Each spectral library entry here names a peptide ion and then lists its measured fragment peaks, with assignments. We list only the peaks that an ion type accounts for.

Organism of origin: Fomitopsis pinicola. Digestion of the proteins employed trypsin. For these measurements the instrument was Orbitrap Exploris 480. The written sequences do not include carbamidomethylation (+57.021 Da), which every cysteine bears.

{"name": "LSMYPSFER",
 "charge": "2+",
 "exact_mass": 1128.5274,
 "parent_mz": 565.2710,
 "peak_list": [[120.0810, 324, "imm(F)"], [136.0763, 498, "imm(Y)"], [173.1290, 138, "a2"], [175.1192, 162, "y1"], [201.1248, 238, "b2"], [314.1544, 286, "b3-H2O"], [318.1596, 152, "y5²⁺"], [332.1699, 153, "b3"], [635.3143, 999, "y5"], [798.3834, 426, "y6"], [929.4244, 265, "y7"], [1016.4537, 254, "y8"]]}
How sure: 0.99

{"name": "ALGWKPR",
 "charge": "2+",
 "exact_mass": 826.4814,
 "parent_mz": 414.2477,
 "peak_list": [[157.1336, 695, "a2"], [159.0919, 97, "imm(W)"], [175.1190, 145, "y1"], [185.1284, 194, "b2"], [272.1714, 212, "y2"], [322.1882, 330, "y5²⁺"], [378.7285, 135, "y6²⁺"], [400.2669, 165, "y3"], [586.3463, 142, "y4"], [643.3676, 999, "y5"]]}
How sure: 0.99